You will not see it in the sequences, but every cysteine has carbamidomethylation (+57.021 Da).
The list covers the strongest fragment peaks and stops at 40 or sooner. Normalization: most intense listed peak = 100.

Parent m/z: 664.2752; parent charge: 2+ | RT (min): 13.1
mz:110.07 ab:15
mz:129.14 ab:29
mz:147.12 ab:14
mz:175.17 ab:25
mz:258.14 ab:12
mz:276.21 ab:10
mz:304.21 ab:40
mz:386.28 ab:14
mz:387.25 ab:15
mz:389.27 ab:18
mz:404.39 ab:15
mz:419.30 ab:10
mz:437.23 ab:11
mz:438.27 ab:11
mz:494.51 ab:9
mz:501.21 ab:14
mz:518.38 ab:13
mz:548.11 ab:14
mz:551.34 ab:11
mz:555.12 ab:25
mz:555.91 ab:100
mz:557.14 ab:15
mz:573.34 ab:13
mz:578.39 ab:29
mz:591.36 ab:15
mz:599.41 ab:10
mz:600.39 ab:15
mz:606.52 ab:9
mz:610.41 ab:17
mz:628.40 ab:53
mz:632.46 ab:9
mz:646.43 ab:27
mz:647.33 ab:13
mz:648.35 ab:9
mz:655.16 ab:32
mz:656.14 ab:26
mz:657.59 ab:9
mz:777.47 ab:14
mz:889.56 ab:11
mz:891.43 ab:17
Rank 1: GGGGAHNWGDDER
Probability correct: 99%
Modified residues: none | Chemical formula: C53H74N20O21 | Error: +1.6 ppm | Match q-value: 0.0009 | Source protein: Hyaluronan/mRNA-binding protein domain-containing protein (TGME49_321680, S8FEP1) | Location: 178-190 | Residues the ladder does not order: G1-H6, G9-D10
Peak labels: 304.21 = y2 | 655.16 = prec-H2O^2 | 175.17 = y1 | 891.43 = y7 | 591.36 = y5 | 110.07 = Imm-H | 777.47 = y6 | 437.23 = b6 | 551.34 = b7 | 276.21 = b7^2 | 419.30 = y3

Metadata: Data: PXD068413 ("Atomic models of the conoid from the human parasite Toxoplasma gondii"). The sample is from Toxoplasma gondii. Proteolysis: trypsin. Instrument of acquisition: Orbitrap Eclipse. The fragment scans are low resolution (about ±0.5 m/z).